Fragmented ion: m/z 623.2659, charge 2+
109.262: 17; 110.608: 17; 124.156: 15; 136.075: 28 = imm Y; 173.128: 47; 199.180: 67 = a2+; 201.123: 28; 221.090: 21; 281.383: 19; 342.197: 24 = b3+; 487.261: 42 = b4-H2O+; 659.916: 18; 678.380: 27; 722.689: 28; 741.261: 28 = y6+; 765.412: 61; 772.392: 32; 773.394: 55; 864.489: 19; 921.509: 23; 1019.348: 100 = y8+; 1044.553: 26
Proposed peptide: ILDYSC[Methylthio]SQDR - 90%
Modifications: methylthio (MMTS) blocking on C6 | Chemical formula: C50H80N14O19S2 | Error: +0.6 ppm | Bond coverage: 3 of 9 | Precursor neutral mass: 1244.517 Da | Residues whose order the peaks leave open: S5-R10

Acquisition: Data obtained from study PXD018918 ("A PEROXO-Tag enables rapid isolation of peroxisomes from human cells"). Source organism: Homo sapiens. The sample was digested using trypsin. Instrument | Q Exactive HF-X.